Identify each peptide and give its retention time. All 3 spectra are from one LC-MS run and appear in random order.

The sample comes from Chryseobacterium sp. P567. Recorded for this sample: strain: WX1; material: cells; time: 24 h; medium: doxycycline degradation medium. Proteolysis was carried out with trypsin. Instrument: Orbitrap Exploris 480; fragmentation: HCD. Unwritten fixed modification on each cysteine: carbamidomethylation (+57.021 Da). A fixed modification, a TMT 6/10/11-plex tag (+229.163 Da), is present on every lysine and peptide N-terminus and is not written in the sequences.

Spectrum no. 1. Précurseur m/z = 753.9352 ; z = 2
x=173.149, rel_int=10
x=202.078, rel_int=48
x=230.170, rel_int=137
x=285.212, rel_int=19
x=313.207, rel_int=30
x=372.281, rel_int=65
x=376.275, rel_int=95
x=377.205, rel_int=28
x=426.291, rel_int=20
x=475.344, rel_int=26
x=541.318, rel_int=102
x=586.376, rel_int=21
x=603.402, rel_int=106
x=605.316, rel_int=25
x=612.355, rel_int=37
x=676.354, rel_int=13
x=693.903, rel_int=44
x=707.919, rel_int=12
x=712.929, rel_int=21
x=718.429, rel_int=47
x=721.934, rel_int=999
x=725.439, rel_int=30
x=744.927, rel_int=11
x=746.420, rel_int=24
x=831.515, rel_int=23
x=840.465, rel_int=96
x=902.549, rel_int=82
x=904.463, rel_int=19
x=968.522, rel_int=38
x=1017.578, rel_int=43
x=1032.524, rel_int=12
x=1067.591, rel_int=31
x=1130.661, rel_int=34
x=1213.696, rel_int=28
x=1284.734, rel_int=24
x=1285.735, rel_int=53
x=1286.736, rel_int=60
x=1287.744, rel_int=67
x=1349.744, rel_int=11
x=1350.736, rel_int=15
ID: M[Oxidation]IDAIDQVK [0.99]
Assigned peaks: y1 (376.275); y2 (475.344); y3 (603.402); y4 (718.429); y5 (831.515); y6 (902.549); y7 (1017.578); y8 (1130.661); b1 (377.205); b3 (605.316); b4 (676.354); b6 (904.463); b7 (1032.524); y3-NH3 (586.376); b2-CH4SO (426.291); b3-CH4SO (541.318); b4-CH4SO (612.355); b5-CH4SO (725.439); b6-CH4SO (840.465); b7-CH4SO (968.522); b8-CH4SO (1067.591); precursor-CH4SO++ (721.934); precursor-H2O++ (744.927); whole tag (230.170)
RT: 29.2 min

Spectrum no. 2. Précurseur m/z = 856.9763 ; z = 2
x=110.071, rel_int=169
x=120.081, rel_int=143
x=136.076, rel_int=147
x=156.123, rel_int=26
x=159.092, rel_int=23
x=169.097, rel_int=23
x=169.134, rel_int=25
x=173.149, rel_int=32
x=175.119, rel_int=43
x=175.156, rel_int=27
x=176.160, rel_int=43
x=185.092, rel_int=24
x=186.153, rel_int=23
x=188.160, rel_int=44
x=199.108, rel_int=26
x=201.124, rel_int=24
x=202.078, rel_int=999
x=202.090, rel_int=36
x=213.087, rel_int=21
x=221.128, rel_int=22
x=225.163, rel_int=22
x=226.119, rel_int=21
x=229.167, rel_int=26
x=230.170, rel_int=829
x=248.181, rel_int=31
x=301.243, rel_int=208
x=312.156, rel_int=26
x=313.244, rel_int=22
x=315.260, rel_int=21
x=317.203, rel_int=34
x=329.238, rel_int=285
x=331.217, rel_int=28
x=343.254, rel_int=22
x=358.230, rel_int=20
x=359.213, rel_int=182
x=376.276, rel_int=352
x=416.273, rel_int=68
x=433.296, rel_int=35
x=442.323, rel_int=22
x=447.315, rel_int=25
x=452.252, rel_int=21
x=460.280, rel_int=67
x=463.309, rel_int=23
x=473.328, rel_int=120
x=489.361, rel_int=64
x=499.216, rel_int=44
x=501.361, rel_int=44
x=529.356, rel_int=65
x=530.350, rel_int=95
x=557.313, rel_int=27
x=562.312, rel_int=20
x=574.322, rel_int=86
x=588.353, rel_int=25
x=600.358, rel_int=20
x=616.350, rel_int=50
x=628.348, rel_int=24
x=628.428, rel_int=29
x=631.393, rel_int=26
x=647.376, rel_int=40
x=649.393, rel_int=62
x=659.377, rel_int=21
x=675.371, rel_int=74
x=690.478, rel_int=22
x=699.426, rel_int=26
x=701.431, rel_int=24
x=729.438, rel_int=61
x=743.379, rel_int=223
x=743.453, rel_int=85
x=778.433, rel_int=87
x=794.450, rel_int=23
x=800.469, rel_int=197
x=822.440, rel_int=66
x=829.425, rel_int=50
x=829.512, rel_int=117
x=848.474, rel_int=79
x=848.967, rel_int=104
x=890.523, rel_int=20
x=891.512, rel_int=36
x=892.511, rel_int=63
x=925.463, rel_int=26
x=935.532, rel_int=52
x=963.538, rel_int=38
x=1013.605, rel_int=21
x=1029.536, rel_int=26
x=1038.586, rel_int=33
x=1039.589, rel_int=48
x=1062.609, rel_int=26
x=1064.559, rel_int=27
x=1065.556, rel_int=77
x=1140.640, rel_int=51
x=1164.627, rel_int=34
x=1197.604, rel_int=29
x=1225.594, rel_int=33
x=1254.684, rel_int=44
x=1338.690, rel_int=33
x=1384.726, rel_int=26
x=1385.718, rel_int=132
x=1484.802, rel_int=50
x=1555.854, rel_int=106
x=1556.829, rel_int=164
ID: VMNTFIECIK [0.99]
Assigned peaks: y1 (376.276); y2 (489.361); y3 (649.393); y4 (778.433); y5 (891.512); y6 (1038.586); y9 (1384.726); b1 (329.238); b2 (460.280); b3 (574.322); b4 (675.371); b5 (822.440); b6 (935.532); b7 (1064.559); a1 (301.243); a4 (647.376); a5 (794.450); precursor-NH3++ (848.474); F immonium (120.081); whole tag (230.170)
RT: 40.3 min

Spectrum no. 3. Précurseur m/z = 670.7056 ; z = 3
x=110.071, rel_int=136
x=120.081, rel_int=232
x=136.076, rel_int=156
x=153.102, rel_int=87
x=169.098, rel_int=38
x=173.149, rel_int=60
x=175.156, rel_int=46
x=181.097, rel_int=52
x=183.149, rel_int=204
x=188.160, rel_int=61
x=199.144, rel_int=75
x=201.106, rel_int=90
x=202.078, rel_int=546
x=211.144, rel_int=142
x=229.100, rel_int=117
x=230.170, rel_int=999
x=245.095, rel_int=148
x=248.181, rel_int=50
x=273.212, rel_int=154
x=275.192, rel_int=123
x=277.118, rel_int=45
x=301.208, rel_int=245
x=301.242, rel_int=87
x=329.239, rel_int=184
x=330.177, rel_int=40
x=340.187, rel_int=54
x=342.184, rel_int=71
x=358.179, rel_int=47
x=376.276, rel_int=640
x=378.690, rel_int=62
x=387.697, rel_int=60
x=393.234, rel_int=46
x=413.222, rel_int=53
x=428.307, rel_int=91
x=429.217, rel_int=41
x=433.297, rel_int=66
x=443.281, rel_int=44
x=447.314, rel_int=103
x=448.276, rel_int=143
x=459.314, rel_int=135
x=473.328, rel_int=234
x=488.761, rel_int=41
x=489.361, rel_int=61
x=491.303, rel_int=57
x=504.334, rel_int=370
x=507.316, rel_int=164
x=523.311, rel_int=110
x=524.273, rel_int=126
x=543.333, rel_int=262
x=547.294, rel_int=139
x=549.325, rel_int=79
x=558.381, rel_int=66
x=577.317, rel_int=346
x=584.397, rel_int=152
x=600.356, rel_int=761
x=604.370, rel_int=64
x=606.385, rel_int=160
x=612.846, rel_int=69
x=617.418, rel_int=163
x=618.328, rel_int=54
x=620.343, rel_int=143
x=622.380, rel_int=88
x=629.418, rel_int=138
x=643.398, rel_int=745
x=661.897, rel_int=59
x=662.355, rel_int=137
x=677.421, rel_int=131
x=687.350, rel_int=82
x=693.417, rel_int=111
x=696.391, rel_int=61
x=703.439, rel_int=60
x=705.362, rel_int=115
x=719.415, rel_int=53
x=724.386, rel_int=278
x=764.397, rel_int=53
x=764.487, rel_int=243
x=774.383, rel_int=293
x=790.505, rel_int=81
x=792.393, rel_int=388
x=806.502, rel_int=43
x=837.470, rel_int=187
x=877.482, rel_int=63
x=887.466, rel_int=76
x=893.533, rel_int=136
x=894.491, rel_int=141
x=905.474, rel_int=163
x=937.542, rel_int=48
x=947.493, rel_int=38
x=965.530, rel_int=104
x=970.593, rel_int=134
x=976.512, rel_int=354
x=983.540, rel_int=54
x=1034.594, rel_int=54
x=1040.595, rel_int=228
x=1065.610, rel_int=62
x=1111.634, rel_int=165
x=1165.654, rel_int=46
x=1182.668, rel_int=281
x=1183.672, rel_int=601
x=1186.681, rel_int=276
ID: TTDASSIAPM[Oxidation]LAVMK [0.85]; TTDASSIAPMLAVM[Oxidation]K [0.15]
The peaks do not settle the modification site.
Assigned peaks for the first candidate: y1 (376.276); y2 (507.316); y3 (606.385); y4 (677.421); y5 (790.505); y6 (937.542); y7 (1034.594); b3 (547.294); b4 (618.328); b5 (705.362); b6 (792.393); b7 (905.474); b8 (976.512); y7-CH4SO (970.593); b5-H2O (687.350); b6-H2O (774.383); b7-H2O (887.466); a6 (764.397); a7 (877.482); whole tag (230.170)
RT: 37.6 min